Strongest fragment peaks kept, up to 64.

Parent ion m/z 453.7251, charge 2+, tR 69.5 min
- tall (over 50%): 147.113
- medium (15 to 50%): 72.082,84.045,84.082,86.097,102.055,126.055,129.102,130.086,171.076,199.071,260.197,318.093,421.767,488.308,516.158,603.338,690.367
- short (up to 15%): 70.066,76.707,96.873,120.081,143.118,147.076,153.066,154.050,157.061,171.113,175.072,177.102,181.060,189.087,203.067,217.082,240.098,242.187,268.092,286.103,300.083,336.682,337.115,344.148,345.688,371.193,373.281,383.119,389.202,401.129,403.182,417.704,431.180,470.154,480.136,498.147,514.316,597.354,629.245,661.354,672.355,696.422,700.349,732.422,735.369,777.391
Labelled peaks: 147.11 = y1, 260.20 = y2, 373.28 = y3, 488.31 = y4, 603.34 = y5, 690.37 = y6, 345.69 = y6++, 389.20 = y7++, 217.08 = b2, 129.10 = y1-H2O, 130.09 = y1-NH3, 242.19 = y2-H2O, 672.36 = y6-H2O, 336.68 = y6-H2O++, 199.07 = b2-H2O, 286.10 = b3-H2O, 401.13 = b4-H2O, 516.16 = b5-H2O, 629.25 = b6-H2O, 102.06 = a1, 189.09 = a2, 147.08 = int. SS-CO, 157.06 = int. SS-H2O, 175.07 = int. SS, 203.07 = int. SD, 300.08 = int. SDD-H2O, 318.09 = int. SDD, 344.15 = int. DDL, 431.18 = int. SDDL, 84.05 = immonium E-H2O, 84.08 = immonium K-NH3, 86.10 = immonium L/I
Candidates, best first:
  ESSDDLIK | high
Chemical formula: C37H63N9O17 | Mass error: +1.6 ppm | Bonds covered: 7 of 7 | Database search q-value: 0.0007 | Residues the ladder does not order: none

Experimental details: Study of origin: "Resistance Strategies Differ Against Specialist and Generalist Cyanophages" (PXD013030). Experimental condition: organism: Synechococcus; treatment: cyanophage infection. Peptides were produced with trypsin as the protease. Mass spectrometer: Q Exactive. Fragmentation method: HCD.